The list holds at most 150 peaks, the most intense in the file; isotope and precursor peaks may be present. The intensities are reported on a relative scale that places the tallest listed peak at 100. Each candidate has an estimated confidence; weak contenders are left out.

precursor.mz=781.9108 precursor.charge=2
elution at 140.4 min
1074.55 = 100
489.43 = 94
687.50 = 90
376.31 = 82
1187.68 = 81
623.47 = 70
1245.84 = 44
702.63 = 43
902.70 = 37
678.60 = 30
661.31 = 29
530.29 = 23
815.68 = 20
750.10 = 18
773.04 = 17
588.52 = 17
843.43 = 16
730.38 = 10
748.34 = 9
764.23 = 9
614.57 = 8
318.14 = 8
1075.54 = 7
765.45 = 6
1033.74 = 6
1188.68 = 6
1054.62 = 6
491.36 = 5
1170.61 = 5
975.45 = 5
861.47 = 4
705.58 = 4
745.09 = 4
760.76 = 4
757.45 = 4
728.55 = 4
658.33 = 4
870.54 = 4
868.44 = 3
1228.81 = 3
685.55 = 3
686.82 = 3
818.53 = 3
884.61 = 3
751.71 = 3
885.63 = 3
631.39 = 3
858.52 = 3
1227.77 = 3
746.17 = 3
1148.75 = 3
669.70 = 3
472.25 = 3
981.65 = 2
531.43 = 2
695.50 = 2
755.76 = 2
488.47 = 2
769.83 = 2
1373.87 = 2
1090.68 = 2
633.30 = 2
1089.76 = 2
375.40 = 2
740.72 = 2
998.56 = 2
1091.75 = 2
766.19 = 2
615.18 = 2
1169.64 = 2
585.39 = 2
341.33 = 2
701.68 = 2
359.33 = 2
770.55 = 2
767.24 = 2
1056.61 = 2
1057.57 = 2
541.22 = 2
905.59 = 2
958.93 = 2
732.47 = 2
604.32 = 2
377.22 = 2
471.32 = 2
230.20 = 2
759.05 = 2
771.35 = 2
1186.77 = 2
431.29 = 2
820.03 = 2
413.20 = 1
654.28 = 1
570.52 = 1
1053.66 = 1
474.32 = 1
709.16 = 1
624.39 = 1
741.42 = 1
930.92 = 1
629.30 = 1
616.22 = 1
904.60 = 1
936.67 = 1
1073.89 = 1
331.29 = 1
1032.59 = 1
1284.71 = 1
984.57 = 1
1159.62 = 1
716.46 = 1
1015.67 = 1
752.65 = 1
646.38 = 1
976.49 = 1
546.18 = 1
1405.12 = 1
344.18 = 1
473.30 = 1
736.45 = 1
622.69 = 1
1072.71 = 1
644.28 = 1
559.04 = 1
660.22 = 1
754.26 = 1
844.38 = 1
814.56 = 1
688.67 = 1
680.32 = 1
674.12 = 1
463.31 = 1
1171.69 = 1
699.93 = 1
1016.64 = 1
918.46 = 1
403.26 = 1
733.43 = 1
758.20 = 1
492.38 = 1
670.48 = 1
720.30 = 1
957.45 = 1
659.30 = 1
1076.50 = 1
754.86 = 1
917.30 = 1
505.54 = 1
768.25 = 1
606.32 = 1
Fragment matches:
* 376.31 = y1 +K[TMT6plex]
* 489.43 = y2 +I
* 588.52 = y3 +V
* 702.63 = y4 +N
* 815.68 = y5 +L
* 902.70 = y6 +S
* 1033.74 = y7 +M
* 1148.75 = y8 +D
* 1245.84 = y9 +P
* 623.47 = y9++
* 1373.87 = y10 +Q
* 687.50 = y10++
* 318.14 = b2 +[Acetyl]-M[Oxidation]Q
* 530.29 = b4 +PD
* 661.31 = b5 +M
* 748.34 = b6 +S
* 861.47 = b7 +L
* 975.45 = b8 +N
* 1074.55 = b9 +V
* 1187.68 = b10 +I
* 685.55 = y4-NH3
* 884.61 = y6-H2O
* 1227.77 = y9-H2O
* 1228.81 = y9-NH3
* 614.57 = y9-H2O++
* 678.60 = y10-H2O++
* 730.38 = b6-H2O
* 843.43 = b7-H2O
* 1169.64 = b10-H2O
* 1170.61 = b10-NH3
* 633.30 = a5
* 773.04 = parent-H2O++
* 377.22 = y1 iso1
* 531.43 = b4 iso1
* 976.49 = b8 iso1
* 1075.54 = b9 iso1
* 1171.69 = b10-NH3 iso1
* 1188.68 = b10 iso1
Match: [Acetyl]-M[Oxidation]QPDMSLNVIK[TMT6plex]
Assignment confidence: 99%
Calculated monoisotopic mass: 1561.8047 Da
Intensity explained: 79%
Bonds covered: 10 of 10
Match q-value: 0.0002
From protein: Receptor-interacting serine/threonine-protein kinase 1 (RIPK1, Q13546)
Residues: 1-11
Neutral mass: 1561.807 Da
Order not shown by the fragments: none

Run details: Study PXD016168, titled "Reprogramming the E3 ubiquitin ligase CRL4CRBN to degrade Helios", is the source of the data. Sample organism: Homo sapiens. Sample details: run type: fraction series; strain: Jurkat; material: cells; health: T-cell acute lymphoblastic leukemia cell line; time: 4 hours; tmt channels: vehicle (DMSO) x3, ALV1 1 µM, ALV2 1 µM; fraction: 20. The proteins underwent trypsin digestion. Note that the data were acquired on Orbitrap Fusion Lumos with CID fragmentation. Fragment tolerance: 0.5 m/z.